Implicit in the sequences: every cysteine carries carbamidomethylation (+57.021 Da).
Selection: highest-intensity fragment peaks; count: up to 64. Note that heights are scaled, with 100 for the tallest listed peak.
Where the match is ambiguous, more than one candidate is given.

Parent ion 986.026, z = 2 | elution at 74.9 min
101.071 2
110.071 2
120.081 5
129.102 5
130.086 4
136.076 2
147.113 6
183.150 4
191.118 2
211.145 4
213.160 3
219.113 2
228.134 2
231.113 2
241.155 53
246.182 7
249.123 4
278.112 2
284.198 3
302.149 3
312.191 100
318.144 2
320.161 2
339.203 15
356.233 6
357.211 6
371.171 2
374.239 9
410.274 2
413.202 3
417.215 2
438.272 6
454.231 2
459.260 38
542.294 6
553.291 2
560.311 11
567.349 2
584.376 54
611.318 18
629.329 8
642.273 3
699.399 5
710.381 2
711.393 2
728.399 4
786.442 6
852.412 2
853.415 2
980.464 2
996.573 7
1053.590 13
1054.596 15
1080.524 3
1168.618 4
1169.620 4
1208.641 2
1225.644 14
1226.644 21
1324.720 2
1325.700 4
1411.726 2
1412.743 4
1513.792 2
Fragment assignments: 147.11 [y_1] | 246.18 [y_2] | 374.24 [y_3] | 584.38 [y_5] | 699.40 [y_6] | 786.44 [y_7] | 996.57 [y_9] | 1053.59 [y_10] | 1168.62 [y_11] | 1225.64 [y_12] | 1324.72 [y_13] | 241.16 [b_2] | 312.19 [b_3] | 459.26 [b_4] | 560.31 [b_5] | 129.10 [y_1-18] | 130.09 [y_1-17] | 357.21 [y_3-17] | 567.35 [y_5-17] | 542.29 [b_5-18] | 629.33 [b_6-18] | 728.40 [b_7-18] | 213.16 [a_2] | 284.20 [a_3] | 183.15 [internal-PL-28] | 191.12 [internal-AF-28] | 211.15 [internal-PL] | 219.11 [internal-AF] | 228.13 [internal-QV] | 231.11 [internal-FT-18] | 249.12 [internal-FT] | 302.15 [internal-AFT-18] | 320.16 [internal-AFT] | 339.20 [internal-PIQ] | 413.20 [internal-PLSD] | 438.27 [internal-PIQV] | 454.23 [internal-DPIQ] | 101.07 [imm. Q] | 120.08 [imm. F] | 1054.60 [y_10+i] | 1169.62 [y_11+i] | 1226.64 [y_12+i]
Peptide: [Formyl]-VLAFTSVGDGPLSDPIQVK (0.90)
Mods: formylation on the N-terminus
Calculated mass: 1970.0361 Da
Explained intensity: 87%
Backbone bonds with an ion: 15 of 18
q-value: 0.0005
Stretches of unproven order: V1-L2, P11-L12, P15-I16

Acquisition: Organisms in this study: Mus musculus and Rattus norvegicus. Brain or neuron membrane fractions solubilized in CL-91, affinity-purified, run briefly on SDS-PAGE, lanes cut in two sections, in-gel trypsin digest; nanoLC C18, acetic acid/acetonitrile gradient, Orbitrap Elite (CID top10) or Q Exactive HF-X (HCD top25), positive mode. Recorded for this sample: genotype: T178B knockdown (shRNA); treatment: affinity purification with anti-PTPRS; method: Q Exactive HF-X, HCD top25. Digested with trypsin.